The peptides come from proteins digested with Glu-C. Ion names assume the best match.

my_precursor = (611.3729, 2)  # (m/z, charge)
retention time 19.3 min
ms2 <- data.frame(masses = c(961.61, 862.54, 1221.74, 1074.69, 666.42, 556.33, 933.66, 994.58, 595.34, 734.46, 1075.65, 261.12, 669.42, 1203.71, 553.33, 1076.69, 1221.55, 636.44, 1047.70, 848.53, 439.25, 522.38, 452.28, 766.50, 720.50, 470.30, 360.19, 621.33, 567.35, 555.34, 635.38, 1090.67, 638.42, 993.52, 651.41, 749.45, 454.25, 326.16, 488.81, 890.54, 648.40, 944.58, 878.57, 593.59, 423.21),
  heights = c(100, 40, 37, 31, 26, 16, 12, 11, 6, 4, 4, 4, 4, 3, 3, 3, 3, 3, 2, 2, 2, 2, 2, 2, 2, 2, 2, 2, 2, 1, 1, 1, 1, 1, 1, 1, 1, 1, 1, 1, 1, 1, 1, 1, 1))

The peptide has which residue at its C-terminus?
E = glutamate.

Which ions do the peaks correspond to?
y5 (556.33), y6 (669.42), y9 (994.58), b5 (553.33), b6 (666.42), b8 (862.54), b9 (961.61), b10 (1074.69), y6-18 (651.41), b6-18 (648.40), b9-17 (944.58), a6 (638.42), p (1221.74), PVEI internal (439.25), PVEIPV internal (635.38)

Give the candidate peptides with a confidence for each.
VKPVEIPVVLE
Estimated probability: 99%
Could also be: none in contention

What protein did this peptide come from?
La-related protein 1 (larp-1, D5MCN2), residues 105 to 115.

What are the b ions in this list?
b5, b6, b8, b9 and b10.